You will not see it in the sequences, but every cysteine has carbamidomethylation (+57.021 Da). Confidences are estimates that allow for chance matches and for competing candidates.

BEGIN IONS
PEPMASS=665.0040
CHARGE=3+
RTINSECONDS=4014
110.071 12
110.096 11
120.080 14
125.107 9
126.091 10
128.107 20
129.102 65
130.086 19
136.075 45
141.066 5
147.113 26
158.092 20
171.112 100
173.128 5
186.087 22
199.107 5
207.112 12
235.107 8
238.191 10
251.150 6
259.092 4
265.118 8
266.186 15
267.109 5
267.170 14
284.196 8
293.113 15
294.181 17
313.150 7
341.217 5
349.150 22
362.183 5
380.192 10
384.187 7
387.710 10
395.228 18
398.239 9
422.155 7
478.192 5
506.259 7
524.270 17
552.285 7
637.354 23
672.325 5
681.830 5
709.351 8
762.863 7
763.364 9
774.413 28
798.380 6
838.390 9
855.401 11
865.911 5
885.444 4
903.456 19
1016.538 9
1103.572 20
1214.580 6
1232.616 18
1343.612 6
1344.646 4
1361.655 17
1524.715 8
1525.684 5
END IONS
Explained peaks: {"110.071": "imm H", "120.080": "imm F", "128.107": "a1", "129.102": "y1-H2O", "130.086": "y1-NH3", "136.075": "imm Y", "147.113": "y1", "158.092": "NA-CO internal", "186.087": "NA internal", "207.112": "AY-CO internal", "235.107": "AY internal", "251.150": "HL internal", "259.092": "EE internal", "265.118": "YE-CO internal", "266.186": "b2-H2O", "267.109": "EH internal", "267.170": "b2-NH3", "284.196": "b2", "293.113": "YE internal", "294.181": "y2", "349.150": "NAY internal", "362.183": "LEH-H2O internal", "380.192": "LEH internal", "387.710": "y6^2+", "395.228": "y3", "398.239": "b3", "422.155": "YEE internal", "478.192": "NAYE internal", "506.259": "y4-H2O", "524.270": "y4", "552.285": "y9^2+", "637.354": "y5", "672.325": "y11-H2O^2+", "762.863": "y12^2+", "763.364": "y12^2+ isotope", "774.413": "y6", "798.380": "y13^2+", "855.401": "y14^2+", "885.444": "y7-H2O", "903.456": "y7", "1016.538": "y8", "1103.572": "y9", "1232.616": "y10", "1361.655": "y11", "1524.715": "y12"}
Putative peptide: [Acetyl]-LKNAYEESLEHLETFK, probability 99%
Modifications: acetylation on the N-terminus
Calculated mass: 1991.9840 Da
Mass error: +3.1 ppm
Explained intensity: 75%
Bond coverage: 14 of 15
Residues whose order the peaks leave open: L1-K2

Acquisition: Species: Homo sapiens. Experimental condition: clinical group: histologically normal; time: adult; material: heart; extract: SDS-PAGE gel protein fractionation; method: gel fractionation, LTQ Orbitrap Elite; fraction: 05. The digesting enzyme was trypsin. Which fragmentation method? HCD.